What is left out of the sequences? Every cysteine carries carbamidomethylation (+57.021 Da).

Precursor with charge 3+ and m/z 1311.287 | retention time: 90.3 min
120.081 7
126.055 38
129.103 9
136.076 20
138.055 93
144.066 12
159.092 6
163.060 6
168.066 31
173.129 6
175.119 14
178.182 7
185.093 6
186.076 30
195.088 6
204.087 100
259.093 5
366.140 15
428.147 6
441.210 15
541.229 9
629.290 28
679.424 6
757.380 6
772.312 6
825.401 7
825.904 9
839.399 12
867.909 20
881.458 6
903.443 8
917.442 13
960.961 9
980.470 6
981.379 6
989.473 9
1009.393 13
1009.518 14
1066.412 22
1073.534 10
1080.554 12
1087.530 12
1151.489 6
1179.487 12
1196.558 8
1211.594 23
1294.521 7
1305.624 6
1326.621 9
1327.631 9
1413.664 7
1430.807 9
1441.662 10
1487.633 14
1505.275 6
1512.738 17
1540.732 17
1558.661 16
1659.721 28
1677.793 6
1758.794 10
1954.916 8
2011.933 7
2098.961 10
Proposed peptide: no peptide assigned

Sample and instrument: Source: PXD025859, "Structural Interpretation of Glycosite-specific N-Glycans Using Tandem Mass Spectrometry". Experimental condition: organism: Mus musculus; material: brain; treatment: sialidase. The peptides result from digestion with trypsin. Acquired on Orbitrap Fusion Lumos with HCD.